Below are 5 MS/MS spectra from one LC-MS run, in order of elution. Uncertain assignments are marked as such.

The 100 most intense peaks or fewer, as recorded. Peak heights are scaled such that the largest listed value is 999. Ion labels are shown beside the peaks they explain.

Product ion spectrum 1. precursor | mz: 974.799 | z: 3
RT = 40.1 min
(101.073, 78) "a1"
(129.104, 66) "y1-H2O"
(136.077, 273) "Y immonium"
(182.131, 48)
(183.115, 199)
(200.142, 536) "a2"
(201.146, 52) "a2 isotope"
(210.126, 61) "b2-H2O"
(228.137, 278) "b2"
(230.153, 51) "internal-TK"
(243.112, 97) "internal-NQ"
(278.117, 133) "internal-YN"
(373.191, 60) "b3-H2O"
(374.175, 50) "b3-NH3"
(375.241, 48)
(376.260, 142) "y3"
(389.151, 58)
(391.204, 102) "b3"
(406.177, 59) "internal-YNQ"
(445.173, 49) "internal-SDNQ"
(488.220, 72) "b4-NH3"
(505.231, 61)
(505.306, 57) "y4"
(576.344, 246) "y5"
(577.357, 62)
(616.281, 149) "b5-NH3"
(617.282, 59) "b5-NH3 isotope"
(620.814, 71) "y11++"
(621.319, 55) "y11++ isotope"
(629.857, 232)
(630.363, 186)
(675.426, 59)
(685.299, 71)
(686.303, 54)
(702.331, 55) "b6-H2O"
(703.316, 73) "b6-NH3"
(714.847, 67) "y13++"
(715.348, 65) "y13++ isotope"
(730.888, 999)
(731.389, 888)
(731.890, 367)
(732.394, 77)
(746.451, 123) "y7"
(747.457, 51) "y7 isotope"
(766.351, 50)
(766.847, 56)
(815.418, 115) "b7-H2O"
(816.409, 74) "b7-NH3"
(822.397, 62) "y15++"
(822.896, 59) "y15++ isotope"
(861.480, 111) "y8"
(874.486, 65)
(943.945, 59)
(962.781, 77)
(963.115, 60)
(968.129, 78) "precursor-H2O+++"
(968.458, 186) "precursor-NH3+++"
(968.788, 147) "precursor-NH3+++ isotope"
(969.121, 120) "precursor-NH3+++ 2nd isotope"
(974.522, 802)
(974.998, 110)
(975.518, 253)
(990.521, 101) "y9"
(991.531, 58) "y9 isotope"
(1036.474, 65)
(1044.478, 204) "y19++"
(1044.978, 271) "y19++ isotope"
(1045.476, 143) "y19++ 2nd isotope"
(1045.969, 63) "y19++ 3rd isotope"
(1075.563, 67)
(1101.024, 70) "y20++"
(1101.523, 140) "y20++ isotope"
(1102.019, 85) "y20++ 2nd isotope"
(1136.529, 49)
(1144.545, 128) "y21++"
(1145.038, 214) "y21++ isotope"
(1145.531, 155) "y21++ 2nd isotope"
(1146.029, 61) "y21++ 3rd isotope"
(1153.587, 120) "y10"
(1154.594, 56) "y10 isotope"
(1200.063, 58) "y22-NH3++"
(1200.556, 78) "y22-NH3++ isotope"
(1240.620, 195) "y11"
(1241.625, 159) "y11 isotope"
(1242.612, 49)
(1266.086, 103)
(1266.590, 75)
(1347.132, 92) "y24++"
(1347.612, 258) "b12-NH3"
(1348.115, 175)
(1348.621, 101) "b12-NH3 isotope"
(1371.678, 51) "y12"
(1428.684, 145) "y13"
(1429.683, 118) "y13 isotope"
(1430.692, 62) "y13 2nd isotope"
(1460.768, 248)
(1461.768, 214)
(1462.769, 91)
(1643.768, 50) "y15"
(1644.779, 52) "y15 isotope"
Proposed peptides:
1. QVYNQSISDNQSQGMSYEDAVAETKK picked at isotope +2	high, 98%
Monoisotopic mass: 2919.3192 Da; Protein's organism: Carnobacterium divergens; Measured neutral mass: 2921.375 Da (M+2 peak)

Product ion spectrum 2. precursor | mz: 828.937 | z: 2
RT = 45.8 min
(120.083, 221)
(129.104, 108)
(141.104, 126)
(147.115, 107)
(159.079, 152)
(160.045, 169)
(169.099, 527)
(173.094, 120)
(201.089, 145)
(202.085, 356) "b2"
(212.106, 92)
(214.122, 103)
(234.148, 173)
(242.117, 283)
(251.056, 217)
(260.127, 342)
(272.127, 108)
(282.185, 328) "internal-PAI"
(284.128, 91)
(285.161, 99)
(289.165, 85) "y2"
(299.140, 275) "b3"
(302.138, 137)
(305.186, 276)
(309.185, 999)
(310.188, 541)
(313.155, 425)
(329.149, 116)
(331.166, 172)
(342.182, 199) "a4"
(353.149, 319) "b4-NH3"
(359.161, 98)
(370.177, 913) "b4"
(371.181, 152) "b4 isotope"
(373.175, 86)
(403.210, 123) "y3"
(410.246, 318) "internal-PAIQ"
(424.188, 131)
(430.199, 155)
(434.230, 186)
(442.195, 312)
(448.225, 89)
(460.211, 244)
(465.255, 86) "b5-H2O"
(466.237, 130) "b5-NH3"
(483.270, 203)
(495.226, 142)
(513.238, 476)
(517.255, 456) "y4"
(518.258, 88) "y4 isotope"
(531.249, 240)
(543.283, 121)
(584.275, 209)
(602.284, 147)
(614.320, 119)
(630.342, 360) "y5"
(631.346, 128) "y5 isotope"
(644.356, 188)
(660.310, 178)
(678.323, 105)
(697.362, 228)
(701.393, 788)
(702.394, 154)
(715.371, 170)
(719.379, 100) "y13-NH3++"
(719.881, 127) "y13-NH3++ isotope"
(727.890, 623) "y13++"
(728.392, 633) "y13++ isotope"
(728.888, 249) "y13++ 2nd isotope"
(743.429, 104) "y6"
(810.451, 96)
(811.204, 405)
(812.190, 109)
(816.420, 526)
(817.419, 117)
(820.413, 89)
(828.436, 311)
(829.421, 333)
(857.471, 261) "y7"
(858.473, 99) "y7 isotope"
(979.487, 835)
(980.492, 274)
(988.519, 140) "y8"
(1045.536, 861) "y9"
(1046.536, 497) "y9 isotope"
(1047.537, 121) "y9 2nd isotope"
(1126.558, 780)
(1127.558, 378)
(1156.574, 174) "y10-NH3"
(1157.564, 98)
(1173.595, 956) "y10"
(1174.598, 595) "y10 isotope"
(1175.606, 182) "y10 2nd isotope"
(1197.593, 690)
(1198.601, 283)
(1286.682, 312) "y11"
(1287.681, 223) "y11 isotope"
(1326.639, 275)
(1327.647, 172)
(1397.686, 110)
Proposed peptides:
1. SNPAIQGMNIINNNR picked at isotope +1	fairly high, 90%
Monoisotopic mass: 1654.8209 Da; Measured neutral mass: 1655.859 Da (M+1 peak)

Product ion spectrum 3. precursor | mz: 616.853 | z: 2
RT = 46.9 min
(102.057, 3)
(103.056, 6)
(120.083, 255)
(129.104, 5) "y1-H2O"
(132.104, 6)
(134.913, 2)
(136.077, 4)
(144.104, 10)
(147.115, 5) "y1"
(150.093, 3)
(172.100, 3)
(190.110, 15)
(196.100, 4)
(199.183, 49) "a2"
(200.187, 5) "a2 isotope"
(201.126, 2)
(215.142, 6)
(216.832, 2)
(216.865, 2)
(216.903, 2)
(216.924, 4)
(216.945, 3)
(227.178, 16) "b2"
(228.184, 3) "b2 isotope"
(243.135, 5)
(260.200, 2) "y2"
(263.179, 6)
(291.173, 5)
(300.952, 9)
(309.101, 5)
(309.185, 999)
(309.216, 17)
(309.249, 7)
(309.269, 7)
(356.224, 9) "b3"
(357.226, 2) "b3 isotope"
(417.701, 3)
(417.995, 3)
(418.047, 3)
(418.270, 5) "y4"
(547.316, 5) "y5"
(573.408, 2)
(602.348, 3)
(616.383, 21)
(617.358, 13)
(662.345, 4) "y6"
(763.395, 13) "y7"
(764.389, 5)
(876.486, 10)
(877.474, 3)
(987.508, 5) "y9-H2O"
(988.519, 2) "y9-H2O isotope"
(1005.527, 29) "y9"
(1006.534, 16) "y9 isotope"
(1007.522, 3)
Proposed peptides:
1. LIELTDEGTLK picked at isotope +1	low, 55%
2. something unlisted	low, 45%
Measured neutral mass: 1231.691 Da (M+1 peak)

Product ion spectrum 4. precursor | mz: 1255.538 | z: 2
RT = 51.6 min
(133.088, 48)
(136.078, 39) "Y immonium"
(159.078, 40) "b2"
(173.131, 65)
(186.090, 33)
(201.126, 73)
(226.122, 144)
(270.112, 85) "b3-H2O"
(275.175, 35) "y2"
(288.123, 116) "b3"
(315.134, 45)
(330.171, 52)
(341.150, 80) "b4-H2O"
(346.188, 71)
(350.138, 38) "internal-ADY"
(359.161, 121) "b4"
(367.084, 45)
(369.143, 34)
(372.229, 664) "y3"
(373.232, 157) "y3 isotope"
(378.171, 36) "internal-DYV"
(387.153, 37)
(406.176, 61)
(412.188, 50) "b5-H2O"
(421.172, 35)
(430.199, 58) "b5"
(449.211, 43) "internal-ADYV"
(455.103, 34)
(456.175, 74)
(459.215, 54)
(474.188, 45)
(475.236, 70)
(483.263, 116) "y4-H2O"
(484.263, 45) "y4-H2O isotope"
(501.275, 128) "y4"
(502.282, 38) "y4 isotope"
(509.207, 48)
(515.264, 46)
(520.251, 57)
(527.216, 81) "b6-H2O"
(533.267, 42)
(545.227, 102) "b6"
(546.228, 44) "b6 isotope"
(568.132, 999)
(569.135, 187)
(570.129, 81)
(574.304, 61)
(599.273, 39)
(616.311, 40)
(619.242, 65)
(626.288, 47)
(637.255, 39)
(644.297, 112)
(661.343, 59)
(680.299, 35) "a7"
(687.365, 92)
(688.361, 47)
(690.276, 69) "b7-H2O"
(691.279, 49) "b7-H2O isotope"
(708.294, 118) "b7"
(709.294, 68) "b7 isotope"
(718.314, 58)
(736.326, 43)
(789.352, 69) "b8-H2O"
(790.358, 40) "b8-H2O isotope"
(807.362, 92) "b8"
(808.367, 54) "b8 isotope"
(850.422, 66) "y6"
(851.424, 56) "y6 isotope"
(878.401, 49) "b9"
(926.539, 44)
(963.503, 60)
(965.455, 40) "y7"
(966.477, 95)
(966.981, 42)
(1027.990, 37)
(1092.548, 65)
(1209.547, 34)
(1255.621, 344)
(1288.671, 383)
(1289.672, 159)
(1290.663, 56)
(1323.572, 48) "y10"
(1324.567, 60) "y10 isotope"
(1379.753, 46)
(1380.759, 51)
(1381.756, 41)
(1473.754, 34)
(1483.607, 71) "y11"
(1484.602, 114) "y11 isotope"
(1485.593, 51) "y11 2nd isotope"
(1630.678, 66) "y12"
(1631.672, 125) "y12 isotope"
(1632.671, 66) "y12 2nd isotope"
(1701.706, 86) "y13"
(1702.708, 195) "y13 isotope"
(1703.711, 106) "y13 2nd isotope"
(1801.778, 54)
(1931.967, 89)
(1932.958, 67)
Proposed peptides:
1. ASEAADYVAFC[+57.0215]DQDDYWEPQK picked at isotope +2	fairly high, 95%
2. ASEAADYVAFC[+57.0215]DQ[+0.9840]DDYWEPQK picked at isotope +1	very low, 5%
Monoisotopic mass: 2507.0223 Da; Protein's organism: Carnobacterium divergens; Measured neutral mass: 2509.061 Da (M+2 peak)

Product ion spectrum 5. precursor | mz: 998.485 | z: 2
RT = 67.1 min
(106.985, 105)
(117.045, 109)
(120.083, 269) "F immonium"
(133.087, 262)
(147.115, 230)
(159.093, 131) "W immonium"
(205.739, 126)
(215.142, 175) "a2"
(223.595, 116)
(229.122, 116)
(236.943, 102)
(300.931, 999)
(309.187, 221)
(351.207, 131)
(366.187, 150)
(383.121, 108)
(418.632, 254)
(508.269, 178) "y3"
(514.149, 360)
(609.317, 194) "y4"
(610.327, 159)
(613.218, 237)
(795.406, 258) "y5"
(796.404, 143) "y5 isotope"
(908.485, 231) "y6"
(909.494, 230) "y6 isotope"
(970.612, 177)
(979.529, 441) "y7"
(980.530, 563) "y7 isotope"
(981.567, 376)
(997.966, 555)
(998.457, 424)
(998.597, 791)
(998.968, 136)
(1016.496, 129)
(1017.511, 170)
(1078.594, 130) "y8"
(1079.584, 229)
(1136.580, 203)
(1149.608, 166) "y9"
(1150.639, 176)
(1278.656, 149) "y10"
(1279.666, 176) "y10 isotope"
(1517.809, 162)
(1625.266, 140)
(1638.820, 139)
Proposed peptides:
1. LEDNDEEAVALWTWFR picked at isotope +2	high, 98%
Monoisotopic mass: 1992.9218 Da; Protein's organism: Carnobacterium divergens; Measured neutral mass: 1994.955 Da (M+2 peak)

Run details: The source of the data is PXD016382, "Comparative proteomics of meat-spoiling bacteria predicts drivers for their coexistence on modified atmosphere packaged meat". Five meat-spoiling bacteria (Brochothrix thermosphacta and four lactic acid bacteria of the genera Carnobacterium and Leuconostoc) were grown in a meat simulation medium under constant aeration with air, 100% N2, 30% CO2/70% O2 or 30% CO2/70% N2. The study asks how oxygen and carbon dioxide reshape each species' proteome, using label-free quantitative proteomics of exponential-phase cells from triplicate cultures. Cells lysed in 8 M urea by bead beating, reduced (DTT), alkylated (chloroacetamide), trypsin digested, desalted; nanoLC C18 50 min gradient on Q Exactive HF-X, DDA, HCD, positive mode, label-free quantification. Conditions of this sample: material: bacterial cells; medium: meat simulation medium; time: exponential growth phase. Peptides were produced with trypsin as the protease. Fragmentation by HCD; spectra measured on Q Exactive HF-X.